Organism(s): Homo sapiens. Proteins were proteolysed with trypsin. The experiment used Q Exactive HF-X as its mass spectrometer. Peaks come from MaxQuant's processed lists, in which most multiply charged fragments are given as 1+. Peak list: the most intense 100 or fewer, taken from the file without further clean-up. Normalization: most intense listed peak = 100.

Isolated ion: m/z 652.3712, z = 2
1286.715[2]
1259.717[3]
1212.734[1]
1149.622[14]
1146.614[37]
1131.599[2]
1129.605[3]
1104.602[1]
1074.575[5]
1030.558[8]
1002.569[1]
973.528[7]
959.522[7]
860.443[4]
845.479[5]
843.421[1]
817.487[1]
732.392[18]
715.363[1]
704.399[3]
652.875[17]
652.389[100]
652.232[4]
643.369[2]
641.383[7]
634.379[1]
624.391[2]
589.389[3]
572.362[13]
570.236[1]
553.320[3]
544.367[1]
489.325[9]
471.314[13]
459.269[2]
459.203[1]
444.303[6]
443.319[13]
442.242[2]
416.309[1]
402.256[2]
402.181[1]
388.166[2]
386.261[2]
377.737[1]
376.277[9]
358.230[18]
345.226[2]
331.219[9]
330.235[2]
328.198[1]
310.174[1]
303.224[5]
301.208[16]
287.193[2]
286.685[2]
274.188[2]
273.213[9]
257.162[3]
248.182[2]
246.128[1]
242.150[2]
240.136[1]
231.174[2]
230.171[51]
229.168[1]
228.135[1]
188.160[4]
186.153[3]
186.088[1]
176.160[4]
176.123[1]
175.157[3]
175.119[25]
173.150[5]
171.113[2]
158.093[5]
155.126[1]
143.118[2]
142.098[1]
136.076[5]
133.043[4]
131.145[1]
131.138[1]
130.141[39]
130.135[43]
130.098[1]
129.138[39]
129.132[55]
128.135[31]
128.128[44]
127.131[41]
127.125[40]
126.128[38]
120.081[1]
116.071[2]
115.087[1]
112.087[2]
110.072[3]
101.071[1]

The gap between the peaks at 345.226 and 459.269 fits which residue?
It works out to 114.043, which fits asparagine (N) (residue mass 114.043).

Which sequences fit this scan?
[+229.1629]-TLQC[+57.0215]LNAVR 0.99

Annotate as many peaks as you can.
175.119 (y1), 274.188 (y2), 345.226 (y3), 459.269 (y4), 860.443 (y7), 973.528 (y8), 331.219 (b1), 444.303 (b2), 572.362 (b3), 732.392 (b4), 845.479 (b5), 959.522 (b6), 1030.558 (b7), 158.093 (y1-NH3), 257.162 (y2-NH3), 328.198 (y3-NH3), 442.242 (y4-NH3), 843.421 (y7-NH3), 715.363 (b4-NH3), 303.224 (a1), 416.309 (a2), 544.367 (a3), 704.399 (a4), 817.487 (a5), 1002.569 (a7), 643.369 (precursor-H2O^2), 388.166 (internal C[+57.0215]LN), 402.181 (internal LQC[+57.0215]), 459.203 (internal C[+57.0215]LNA), 101.071 (imm(Q)), 112.087 (imm(R-NH3)), 133.043 (imm(C(cam))), 230.171 (whole tag), 126.128 (reporter ion), 127.125 (reporter ion), 127.131 (reporter ion), 128.128 (reporter ion), 128.135 (reporter ion), 129.132 (reporter ion), 129.138 (reporter ion), 130.135 (reporter ion), 130.141 (reporter ion), 131.138 (reporter ion), 131.145 (reporter ion), 176.123 (y1 13C), 231.174 (whole tag 13C)

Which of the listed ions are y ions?
y1, y2, y3, y4, y7 and y8.

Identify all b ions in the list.
b1, b2, b3, b4, b5, b6 and b7.

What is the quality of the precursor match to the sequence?
The mass error is -0.2 ppm, as the calculated m/z is 652.3713.

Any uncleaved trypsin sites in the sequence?
None present.